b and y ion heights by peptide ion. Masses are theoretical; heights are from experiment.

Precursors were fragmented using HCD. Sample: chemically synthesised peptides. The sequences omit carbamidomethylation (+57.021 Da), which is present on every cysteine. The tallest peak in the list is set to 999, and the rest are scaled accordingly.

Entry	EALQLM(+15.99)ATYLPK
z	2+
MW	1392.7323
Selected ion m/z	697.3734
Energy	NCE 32
No. | peak_mz | Height | Ion
----- | ----- | ----- | -----
1 | 147.113 | 90 | y1
2 | 201.087 | 430 | b2
3 | 244.166 | 999 | y2
4 | 314.171 | 110 | b3
5 | 357.250 | 190 | y3
6 | 420.220 | 20 | y7²⁺
7 | 442.230 | 80 | b4
8 | 476.762 | 30 | y8²⁺
9 | 520.313 | 90 | y4
10 | 540.792 | 20 | y9²⁺
11 | 555.314 | 30 | b5
12 | 597.334 | 30 | y10²⁺
13 | 621.361 | 120 | y5
14 | 692.398 | 270 | y6
15 | 702.349 | 20 | b6
16 | 839.433 | 320 | y7
17 | 952.517 | 400 | y8
18 | 1080.576 | 150 | y9
19 | 1193.660 | 30 | y10
END

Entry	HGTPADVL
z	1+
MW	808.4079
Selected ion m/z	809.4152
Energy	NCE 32
No. | peak_mz | Height | Ion
----- | ----- | ----- | -----
1 | 195.088 | 729 | b2
2 | 231.170 | 20 | y2
3 | 296.135 | 999 | b3
4 | 346.197 | 30 | y3
5 | 464.225 | 130 | b5
6 | 514.287 | 699 | y5
7 | 579.252 | 549 | b6
8 | 615.335 | 180 | y6
9 | 678.321 | 360 | b7
END

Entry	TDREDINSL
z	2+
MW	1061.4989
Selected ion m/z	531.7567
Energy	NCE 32
No. | peak_mz | Height | Ion
----- | ----- | ----- | -----
1 | 132.102 | 260 | y1
2 | 217.082 | 30 | b2
3 | 219.134 | 430 | y2
4 | 309.130 | 70 | b5²⁺
5 | 373.183 | 50 | b3
6 | 422.693 | 50 | b7²⁺
7 | 466.209 | 70 | b8²⁺
8 | 502.226 | 30 | b4
9 | 617.253 | 999 | b5
10 | 730.337 | 589 | b6
11 | 844.380 | 749 | b7
12 | 931.412 | 190 | b8
END

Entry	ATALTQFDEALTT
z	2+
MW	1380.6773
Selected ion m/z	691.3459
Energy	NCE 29
No. | peak_mz | Height | Ion
----- | ----- | ----- | -----
1 | 120.066 | 300 | y1
2 | 173.092 | 190 | b2
3 | 221.113 | 999 | y2
4 | 244.129 | 240 | b3
5 | 334.197 | 30 | y3
6 | 357.213 | 220 | b4
7 | 458.261 | 140 | b5
8 | 586.320 | 110 | b6
9 | 733.388 | 100 | b7
10 | 848.415 | 70 | b8
11 | 977.457 | 190 | b9
12 | 1048.495 | 340 | b10
13 | 1161.579 | 80 | b11
END

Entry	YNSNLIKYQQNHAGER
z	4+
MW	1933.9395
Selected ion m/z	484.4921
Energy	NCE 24
No. | peak_mz | Height | Ion
----- | ----- | ----- | -----
1 | 278.114 | 140 | b2
2 | 285.143 | 18 | y5²⁺
3 | 361.183 | 35 | y3
4 | 410.871 | 53 | y10³⁺
5 | 432.220 | 70 | y4
6 | 448.565 | 70 | y11³⁺
7 | 470.223 | 35 | y8²⁺
8 | 486.260 | 88 | y12³⁺
9 | 524.274 | 88 | y13³⁺
10 | 551.755 | 158 | y9²⁺
11 | 553.285 | 999 | y14³⁺
12 | 569.279 | 35 | y5
13 | 591.299 | 929 | y15³⁺
14 | 615.802 | 140 | y10²⁺
15 | 672.344 | 88 | y11²⁺
16 | 728.886 | 53 | y12²⁺
17 | 785.908 | 18 | y13²⁺
END

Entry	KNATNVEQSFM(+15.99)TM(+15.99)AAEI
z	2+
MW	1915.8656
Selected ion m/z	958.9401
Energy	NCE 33
No. | peak_mz | Height | Ion
----- | ----- | ----- | -----
1 | 132.102 | 105 | y1
2 | 261.145 | 139 | y2
3 | 314.182 | 186 | b3
4 | 415.230 | 163 | b4
5 | 486.741 | 128 | b9²⁺
6 | 529.273 | 197 | b5
7 | 560.275 | 163 | b10²⁺
8 | 628.341 | 999 | b6
9 | 633.793 | 174 | b11²⁺
10 | 684.317 | 197 | b12²⁺
11 | 757.384 | 674 | b7
12 | 757.834 | 163 | b13²⁺
13 | 793.353 | 186 | b14²⁺
14 | 885.442 | 569 | b8
15 | 972.474 | 383 | b9
16 | 1119.543 | 593 | b10
17 | 1266.578 | 221 | b11
END

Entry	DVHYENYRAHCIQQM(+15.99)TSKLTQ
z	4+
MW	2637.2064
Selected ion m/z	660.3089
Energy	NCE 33
No. | peak_mz | Height | Ion
----- | ----- | ----- | -----
1 | 147.076 | 999 | y1
2 | 215.103 | 90 | b2
3 | 248.124 | 440 | y2
4 | 352.162 | 739 | b3
5 | 361.208 | 50 | y3
6 | 412.713 | 20 | y7²⁺
7 | 429.195 | 50 | b10³⁺
8 | 476.742 | 30 | y8²⁺
9 | 482.539 | 240 | b11³⁺
10 | 489.303 | 130 | y4
11 | 497.575 | 10 | y12³⁺
12 | 515.225 | 110 | b4
13 | 520.233 | 80 | b12³⁺
14 | 539.241 | 50 | b8²⁺
15 | 562.920 | 250 | b13³⁺
16 | 574.760 | 50 | b9²⁺
17 | 576.335 | 230 | y5
18 | 605.606 | 110 | b14³⁺
19 | 643.289 | 509 | b10²⁺
20 | 677.383 | 220 | y6
21 | 723.304 | 569 | b11²⁺
22 | 779.846 | 190 | b12²⁺
23 | 781.377 | 40 | y13²⁺
24 | 797.704 | 30 | b19³⁺
25 | 824.418 | 120 | y7
26 | 843.876 | 180 | b13²⁺
27 | 907.905 | 60 | b14²⁺
28 | 952.477 | 40 | y8
29 | 1077.475 | 30 | b8
30 | 1148.512 | 30 | b9
END

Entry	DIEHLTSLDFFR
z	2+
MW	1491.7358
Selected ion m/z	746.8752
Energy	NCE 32
No. | peak_mz | Height | Ion
----- | ----- | ----- | -----
1 | 175.119 | 140 | y1
2 | 229.118 | 150 | b2
3 | 322.187 | 30 | y2
4 | 358.161 | 30 | b3
5 | 469.256 | 420 | y3
6 | 495.220 | 539 | b4
7 | 568.298 | 470 | y9²⁺
8 | 584.283 | 90 | y4
9 | 608.304 | 210 | b5
10 | 632.820 | 110 | y10²⁺
11 | 689.362 | 40 | y11²⁺
12 | 697.367 | 80 | y5
13 | 709.352 | 60 | b6
14 | 784.399 | 280 | y6
15 | 796.384 | 30 | b7
16 | 885.446 | 999 | y7
17 | 998.531 | 639 | y8
18 | 1024.495 | 50 | b9
19 | 1135.589 | 180 | y9
20 | 1171.563 | 10 | b10
21 | 1264.632 | 70 | y10
END

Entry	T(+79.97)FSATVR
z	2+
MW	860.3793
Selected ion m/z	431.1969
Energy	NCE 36
No. | peak_mz | Height | Ion
----- | ----- | ----- | -----
1 | 175.119 | 529 | y1
2 | 274.187 | 210 | y2
3 | 375.235 | 999 | y3
4 | 446.272 | 410 | y4
5 | 533.304 | 519 | y5
6 | 680.373 | 180 | y6
END

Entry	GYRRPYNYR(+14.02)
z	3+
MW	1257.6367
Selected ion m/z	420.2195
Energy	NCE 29
No. | peak_mz | Height | Ion
----- | ----- | ----- | -----
1 | 189.135 | 829 | y1
2 | 221.092 | 100 | b2
3 | 267.151 | 879 | b4²⁺
4 | 352.198 | 539 | y2
5 | 363.682 | 280 | y5²⁺
6 | 377.193 | 60 | b3
7 | 441.733 | 639 | y6²⁺
8 | 454.230 | 290 | b7²⁺
9 | 466.241 | 999 | y3
10 | 535.762 | 230 | b8²⁺
11 | 629.304 | 490 | y4
12 | 726.357 | 899 | y5
END

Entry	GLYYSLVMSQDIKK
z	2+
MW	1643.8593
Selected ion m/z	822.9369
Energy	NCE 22
No. | peak_mz | Height | Ion
----- | ----- | ----- | -----
1 | 147.113 | 410 | y1
2 | 171.113 | 50 | b2
3 | 275.208 | 240 | y2
4 | 334.176 | 559 | b3
5 | 388.292 | 150 | y3
6 | 497.239 | 140 | b4
7 | 503.319 | 150 | y4
8 | 531.305 | 40 | y9²⁺
9 | 574.821 | 130 | y10²⁺
10 | 584.271 | 160 | b5
11 | 631.377 | 130 | y5
12 | 656.352 | 500 | y11²⁺
13 | 697.356 | 280 | b6
14 | 718.409 | 549 | y6
15 | 737.884 | 699 | y12²⁺
16 | 794.426 | 80 | y13²⁺
17 | 796.424 | 410 | b7
18 | 849.450 | 999 | y7
19 | 927.464 | 140 | b8
20 | 948.518 | 739 | y8
21 | 1014.496 | 40 | b9
22 | 1061.602 | 290 | y9
23 | 1148.634 | 579 | y10
24 | 1257.582 | 60 | b11
25 | 1311.698 | 230 | y11
26 | 1370.666 | 110 | b12
27 | 1498.761 | 80 | b13
END

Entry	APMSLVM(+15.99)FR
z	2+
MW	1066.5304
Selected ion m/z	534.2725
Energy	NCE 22
No. | peak_mz | Height | Ion
----- | ----- | ----- | -----
1 | 169.097 | 190 | b2
2 | 175.119 | 20 | y1
3 | 300.138 | 110 | b3
4 | 322.187 | 40 | y2
5 | 387.170 | 110 | b4
6 | 450.228 | 170 | y7²⁺
7 | 469.223 | 120 | y3
8 | 498.754 | 999 | y8²⁺
9 | 500.254 | 150 | b5
10 | 568.291 | 420 | y4
11 | 599.322 | 60 | b6
12 | 681.375 | 180 | y5
13 | 746.358 | 30 | b7
14 | 768.407 | 529 | y6
15 | 893.426 | 10 | b8
16 | 899.448 | 400 | y7
17 | 996.501 | 20 | y8
END